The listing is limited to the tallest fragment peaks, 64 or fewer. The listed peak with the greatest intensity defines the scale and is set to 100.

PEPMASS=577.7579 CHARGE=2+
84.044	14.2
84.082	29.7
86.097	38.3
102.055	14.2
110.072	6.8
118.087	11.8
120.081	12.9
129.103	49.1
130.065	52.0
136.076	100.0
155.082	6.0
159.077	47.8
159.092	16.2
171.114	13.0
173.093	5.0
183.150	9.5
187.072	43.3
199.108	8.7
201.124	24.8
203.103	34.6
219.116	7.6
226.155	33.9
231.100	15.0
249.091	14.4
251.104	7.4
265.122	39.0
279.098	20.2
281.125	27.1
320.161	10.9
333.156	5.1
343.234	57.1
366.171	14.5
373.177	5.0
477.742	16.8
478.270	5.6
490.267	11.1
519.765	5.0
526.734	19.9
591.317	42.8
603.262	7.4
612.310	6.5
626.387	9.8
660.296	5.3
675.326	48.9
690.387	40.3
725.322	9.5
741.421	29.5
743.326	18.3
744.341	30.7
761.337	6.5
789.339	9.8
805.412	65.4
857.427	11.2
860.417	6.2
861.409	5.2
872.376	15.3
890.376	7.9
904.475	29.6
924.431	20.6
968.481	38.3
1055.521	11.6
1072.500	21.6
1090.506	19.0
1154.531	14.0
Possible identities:
* TEKDEWTM[+15.9949]V - fairly confident
Mods: oxidation on M8
Theoretical neutral mass: 1153.4961 Da
Precursor mass error: +4.4 ppm
Bond coverage: 5 of 8
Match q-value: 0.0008
From protein: Kelch repeat and BTB domain-containing protein 2 (KBTBD2, Q8IY47)
Residues: 404-412
Neutral mass: 1153.501 Da
Annotation:
84.044	imm. E-H2O
84.082	imm. K-NH3
102.055	imm. E
118.087	y1
159.092	imm. W
201.124	y2-CH4SO
203.103	a2
231.100	b2
265.122	y2
366.171	y3
603.262	b5
789.339	b6
860.417	y7-CH4SO
872.376	b7-H2O
890.376	b7
924.431	y7
Likely co-fragmented peptide: GEYDVTM[+15.9949]PKV, 2+, precursor 577.78. Ions: b2 187.072, y3 343.234, y4 490.267, y5 591.317, y6 690.387, y7 805.412, y8 968.481

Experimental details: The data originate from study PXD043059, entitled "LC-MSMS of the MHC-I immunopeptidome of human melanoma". The sample comes from Homo sapiens. Experimental condition: extract: MHC class I immunoprecipitated peptides. Measurement was carried out with no protease digestion. Acquired on orbitrap.